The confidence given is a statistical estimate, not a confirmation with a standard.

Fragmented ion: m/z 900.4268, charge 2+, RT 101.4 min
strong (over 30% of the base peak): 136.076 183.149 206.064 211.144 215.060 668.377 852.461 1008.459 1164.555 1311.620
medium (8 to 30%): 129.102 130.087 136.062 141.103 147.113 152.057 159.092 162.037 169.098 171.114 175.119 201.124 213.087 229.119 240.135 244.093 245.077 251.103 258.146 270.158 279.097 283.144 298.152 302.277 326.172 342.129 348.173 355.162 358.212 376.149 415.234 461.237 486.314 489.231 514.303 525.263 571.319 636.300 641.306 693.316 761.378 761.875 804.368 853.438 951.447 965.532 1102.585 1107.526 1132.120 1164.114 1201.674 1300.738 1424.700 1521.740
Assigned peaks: 175.12 [y1], 641.31 [y5], 804.37 [y6], 951.45 [y7], 1008.46 [y8], 1107.53 [y9], 1164.56 [y10], 1311.62 [y11], 1424.70 [y12], 1521.74 [y13], 761.38 [y13++], 279.10 [b2], 376.15 [b3], 489.23 [b4], 636.30 [b5], 693.32 [b6], 251.10 [a2], 461.24 [a4], 326.17 [int(DPL)], 358.21 [int(PLF)], 415.23 [int(PLFG)], 514.30 [int(PLFGV)], 571.32 [int(PLFGVG)], 136.08 [imm. Y], 761.88 [y13++ iso1]
Ranked matches:
- YDPLFGVGFYTSFMR | 99%
PTMs: none; Monoisotopic mass: 1798.8389 Da; Error: +0.1 ppm; Intensity explained: 46%; Cleavages seen: 10 of 14; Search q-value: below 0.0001; Protein: Uncharacterized protein (Esi_0000_0006, D8LAS7); Organism: Ectocarpus siliculosus; Measured neutral mass: 1798.839 Da

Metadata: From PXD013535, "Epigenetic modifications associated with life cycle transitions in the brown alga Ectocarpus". The sample is from Ectocarpus siliculosus. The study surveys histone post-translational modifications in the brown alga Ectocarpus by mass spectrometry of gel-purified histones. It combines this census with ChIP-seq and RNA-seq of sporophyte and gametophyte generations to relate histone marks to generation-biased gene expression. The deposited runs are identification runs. The sample: strain: Ec32; material: histones from isolated nuclei; extract: acid-extracted histones, SDS-PAGE gel band, protease digest. Digestion of the proteins employed trypsin. Spectra were acquired by HCD fragmentation; the instrument was Q Exactive HF-X.